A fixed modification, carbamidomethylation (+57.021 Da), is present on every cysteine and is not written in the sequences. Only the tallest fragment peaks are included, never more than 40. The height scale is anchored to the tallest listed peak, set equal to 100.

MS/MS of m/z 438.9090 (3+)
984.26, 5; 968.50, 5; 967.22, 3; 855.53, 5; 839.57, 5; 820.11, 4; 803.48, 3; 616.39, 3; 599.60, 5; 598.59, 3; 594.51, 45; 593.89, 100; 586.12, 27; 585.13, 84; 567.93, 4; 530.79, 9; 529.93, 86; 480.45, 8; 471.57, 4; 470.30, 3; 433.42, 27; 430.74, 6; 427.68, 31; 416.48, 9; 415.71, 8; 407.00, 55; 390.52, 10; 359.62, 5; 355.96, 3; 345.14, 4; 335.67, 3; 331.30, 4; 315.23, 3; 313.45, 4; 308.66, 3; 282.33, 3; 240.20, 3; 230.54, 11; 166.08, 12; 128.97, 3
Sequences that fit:
1) KQVELQEERR, 99%
PTMs: none
Monoisotopic mass: 1313.7052 Da
Explained intensity: 47%
Bond coverage: 6 of 9
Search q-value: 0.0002
Source protein: Kinesin-like protein KIFC1 (KIFC1, Q9BW19)
Observed mass: 1313.705 Da
Fragment ions: 166.08 is y2^2 | 230.54 is y3^2 | 331.30 is y2 | 407.00 is y6-H2O^2 | 415.71 is y6^2 | 480.45 is y7^2 | 529.93 is y8^2 | 593.89 is y9^2 | 855.53 is b7

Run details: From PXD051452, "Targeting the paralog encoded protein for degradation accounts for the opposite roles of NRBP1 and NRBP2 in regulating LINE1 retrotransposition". Source organism: Homo sapiens. Experimental condition: strain: MCF-7; material: cells; extract: immunoprecipitate, in-gel trypsin digest. Digestion: trypsin. Low-resolution MS/MS; allow 0.5 m/z on fragment masses.